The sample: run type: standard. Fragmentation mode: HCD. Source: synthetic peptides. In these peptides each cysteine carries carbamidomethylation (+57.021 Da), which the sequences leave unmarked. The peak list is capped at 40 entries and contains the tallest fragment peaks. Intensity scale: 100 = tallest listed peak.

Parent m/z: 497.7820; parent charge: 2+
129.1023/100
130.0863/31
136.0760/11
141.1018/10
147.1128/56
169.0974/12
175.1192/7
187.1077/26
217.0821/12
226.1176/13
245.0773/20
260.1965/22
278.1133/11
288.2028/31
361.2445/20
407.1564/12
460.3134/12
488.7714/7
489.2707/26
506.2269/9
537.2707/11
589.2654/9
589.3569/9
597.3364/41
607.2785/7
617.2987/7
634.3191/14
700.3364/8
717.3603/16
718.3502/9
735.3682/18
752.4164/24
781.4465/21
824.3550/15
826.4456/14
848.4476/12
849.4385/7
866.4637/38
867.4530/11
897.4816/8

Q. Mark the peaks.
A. 147.1128 y1 +K | 260.1965 y2 +I | 361.2445 y3 +T | 460.3134 y4 +V | 589.3569 y5 +E | 752.4164 y6 +Y | 866.4637 y7 +N | 634.3191 b5 | 735.3682 b6 +T | 848.4476 b7 +I | 129.1023 y1-H2O | 130.0863 y1-NH3 | 849.4385 y7-NH3 | 226.1176 b2-NH3 | 617.2987 b5-NH3 | 717.3603 b6-H2O | 489.2707 p-NH3 2+ | 278.1133 internal NY | 407.1564 internal NYE | 506.2269 internal NYEV | 136.0760 immonium Y

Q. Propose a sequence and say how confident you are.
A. KNYEVTIK [secure, 99%]